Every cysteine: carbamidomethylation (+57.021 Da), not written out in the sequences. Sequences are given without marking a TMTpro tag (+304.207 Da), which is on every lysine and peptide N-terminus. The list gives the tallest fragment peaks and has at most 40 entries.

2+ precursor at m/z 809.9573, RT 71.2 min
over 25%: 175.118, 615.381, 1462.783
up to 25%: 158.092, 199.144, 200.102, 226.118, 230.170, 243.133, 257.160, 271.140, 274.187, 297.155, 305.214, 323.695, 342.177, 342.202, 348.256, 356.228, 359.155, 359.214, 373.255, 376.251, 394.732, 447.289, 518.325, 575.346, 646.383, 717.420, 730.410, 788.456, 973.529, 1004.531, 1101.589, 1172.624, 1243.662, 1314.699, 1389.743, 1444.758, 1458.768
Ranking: {"AAAGAAATDLEVVR": "very high, 99%"}
Chemical formula: C63[13C]7H120N18[15N]2O23
Bond coverage: 12 of 13
Precursor neutral mass: 1617.900 Da
Order taken from the database: L10-E11
Fragment ions:
- y1-NH3, 158.092
- y1, 175.118
- internal-VV, 199.144
- internal-AAG, 200.102
- internal-LE, 243.133
- y2-NH3, 257.160
- internal-AAGA, 271.140
- y2, 274.187
- whole tag, 305.214
- internal-LEV, 342.202
- a1, 348.256
- y3-NH3, 356.228
- internal-AATD, 359.155
- y3, 373.255
- b1, 376.251
- b2, 447.289
- b3, 518.325
- b4, 575.346
- y5, 615.381
- b5, 646.383
- b6, 717.420
- y6, 730.410
- b7, 788.456
- y9, 973.529
- b9, 1004.531
- y11, 1101.589
- y12, 1172.624
- y13, 1243.662

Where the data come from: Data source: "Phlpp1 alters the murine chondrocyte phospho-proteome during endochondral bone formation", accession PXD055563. Source organism: Mus musculus. Cell lysis in SDS/TEAB, S-trap trypsin digestion, TMTpro labelling, basic pH fractionation into 12 concatenated fractions; part analysed as total proteome, rest Fe-NTA phosphopeptide enriched; nanoLC C18 120 min gradient, Orbitrap Eclipse DDA. Proteins were digested with trypsin.